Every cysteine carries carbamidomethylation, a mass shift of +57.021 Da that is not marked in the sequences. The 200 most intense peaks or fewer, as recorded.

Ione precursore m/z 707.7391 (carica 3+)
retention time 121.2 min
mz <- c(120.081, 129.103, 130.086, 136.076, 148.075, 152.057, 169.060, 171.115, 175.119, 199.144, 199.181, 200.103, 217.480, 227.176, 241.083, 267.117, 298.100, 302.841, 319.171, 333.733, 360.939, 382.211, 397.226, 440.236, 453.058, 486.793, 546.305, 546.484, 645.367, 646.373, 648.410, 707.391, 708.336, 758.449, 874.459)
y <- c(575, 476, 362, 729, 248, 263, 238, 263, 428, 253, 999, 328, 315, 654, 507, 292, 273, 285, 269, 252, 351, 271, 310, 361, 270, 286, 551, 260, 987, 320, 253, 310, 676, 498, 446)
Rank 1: LIAQNPDKEQLLIVNLSGR (90%)
Elemental formula: C93H161N27O29
Calculated monoisotopic mass: 2120.1954 Da
Matched intensity: 33%
Fragment ions: y1 (175.119); y3 (319.171); y5 (546.305); y6 (645.367); y7 (758.449); b2 (227.176); a2 (199.181); y6 13C (646.373)

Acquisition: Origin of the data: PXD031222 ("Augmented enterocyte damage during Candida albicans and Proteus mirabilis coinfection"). Species listed for the study: Candida albicans and Proteus mirabilis HI4320. Sample details: strain: HI4320; medium: KBM cell culture medium; treatment: none (unconditioned medium); time: 5 h. The digesting enzyme was trypsin. Mass spectrometer: Q Exactive HF.